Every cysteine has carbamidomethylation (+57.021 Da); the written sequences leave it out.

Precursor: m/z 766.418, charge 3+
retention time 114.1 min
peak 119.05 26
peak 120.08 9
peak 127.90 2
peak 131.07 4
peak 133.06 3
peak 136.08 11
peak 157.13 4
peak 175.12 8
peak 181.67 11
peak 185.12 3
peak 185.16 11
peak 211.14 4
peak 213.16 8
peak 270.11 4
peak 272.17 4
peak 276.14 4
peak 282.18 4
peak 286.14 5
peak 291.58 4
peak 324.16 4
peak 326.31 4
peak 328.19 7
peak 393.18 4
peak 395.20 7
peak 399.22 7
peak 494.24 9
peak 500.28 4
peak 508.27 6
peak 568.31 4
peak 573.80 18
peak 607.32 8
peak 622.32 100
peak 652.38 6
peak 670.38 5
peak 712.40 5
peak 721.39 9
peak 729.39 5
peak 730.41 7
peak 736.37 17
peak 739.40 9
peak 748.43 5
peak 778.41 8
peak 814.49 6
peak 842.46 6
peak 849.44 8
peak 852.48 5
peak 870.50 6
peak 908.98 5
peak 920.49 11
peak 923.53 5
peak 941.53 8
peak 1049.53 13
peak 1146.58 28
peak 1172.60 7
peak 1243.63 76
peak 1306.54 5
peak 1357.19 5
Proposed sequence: VIDAVATSLALPPEALELTW[+31.9898]R (0.90)
Modified residues: dioxidation on W20 | Calculated monoisotopic mass: 2296.2315 Da | Matched intensity: 69% | Bonds covered: 16 of 20 | Protein: Methyl-branched alkylpyrone synthesis polyketide synthase-like Pks11 (pks11, P9WPF3) | Taxon: Mycobacterium tuberculosis | Precursor neutral mass: 2296.232 Da
Fragment ions: {"y1": 175.12, "a2": 185.16, "internal LP": 211.14, "b2": 213.16, "internal ALP": 282.18, "internal DAV": 286.14, "internal PPE": 324.16, "b3": 328.19, "y2": 393.18, "internal PPEA": 395.20, "b4": 399.22, "y3": 494.24, "y9^2+": 573.80, "y4": 607.32, "y10^2+": 622.32, "b7-H2O": 652.38, "b7": 670.38, "y5": 736.37, "b8-H2O": 739.40, "y6": 849.44, "b9-H2O": 852.48, "b9": 870.50, "y7": 920.49, "b10-H2O": 923.53, "b10": 941.53, "y8": 1049.53, "y9": 1146.58, "y10": 1243.63}

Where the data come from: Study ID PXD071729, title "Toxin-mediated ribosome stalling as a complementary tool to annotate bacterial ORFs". The sample material stems from Mycobacterium tuberculosis H37Rv. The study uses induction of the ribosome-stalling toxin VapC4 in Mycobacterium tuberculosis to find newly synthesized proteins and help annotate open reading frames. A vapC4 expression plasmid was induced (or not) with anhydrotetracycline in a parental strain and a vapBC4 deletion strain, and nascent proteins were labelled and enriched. The enzyme used for digestion was trypsin. Source instrument: Orbitrap Eclipse.